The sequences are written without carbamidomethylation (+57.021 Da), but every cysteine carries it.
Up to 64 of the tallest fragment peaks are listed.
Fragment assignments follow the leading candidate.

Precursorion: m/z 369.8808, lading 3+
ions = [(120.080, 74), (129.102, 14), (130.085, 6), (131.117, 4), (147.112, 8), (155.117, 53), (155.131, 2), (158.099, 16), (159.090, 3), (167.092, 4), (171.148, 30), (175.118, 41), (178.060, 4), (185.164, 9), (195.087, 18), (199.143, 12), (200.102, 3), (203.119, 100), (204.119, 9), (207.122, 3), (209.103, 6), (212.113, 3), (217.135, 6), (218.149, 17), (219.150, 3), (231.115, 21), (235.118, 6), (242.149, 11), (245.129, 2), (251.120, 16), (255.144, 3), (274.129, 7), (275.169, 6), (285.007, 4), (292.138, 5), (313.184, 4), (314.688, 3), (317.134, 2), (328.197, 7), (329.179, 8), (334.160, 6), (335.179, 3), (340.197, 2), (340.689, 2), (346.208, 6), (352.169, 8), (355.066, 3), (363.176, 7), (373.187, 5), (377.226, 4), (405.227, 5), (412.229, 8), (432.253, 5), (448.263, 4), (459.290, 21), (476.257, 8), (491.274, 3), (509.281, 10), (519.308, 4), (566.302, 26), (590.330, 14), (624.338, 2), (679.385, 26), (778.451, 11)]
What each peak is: [(203.119, "a2"), (566.302, "y6"), (679.385, "y7"), (231.115, "b2"), (129.102, "y1-18"), (778.451, "y8"), (509.281, "y5"), (147.112, "y1"), (412.229, "y4"), (363.176, "internal-GPHA"), (275.169, "y3"), (130.085, "y1-17"), (292.138, "internal-GPH"), (255.144, "y5^2"), (340.197, "y7^2")]
Top candidate: VMVVLGPHAGK (0.99)
Chemical formula: C50H86N14O12S; Share of listed intensity explained: 34%; Backbone bonds with an ion: 8 of 10; Protein: G-patch domain and KOW motifs-containing protein (Gpkow, Q56A08); Taxon: Mus musculus; Precursor neutral mass: 1106.621 Da

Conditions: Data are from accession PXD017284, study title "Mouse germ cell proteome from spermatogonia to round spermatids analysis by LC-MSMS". Origin (species): Mus musculus. Conditions of this sample: material: male germ cells; fraction: fraction 5. For digestion, trypsin was used. Instrument and fragmentation method: Q Exactive HF, HCD.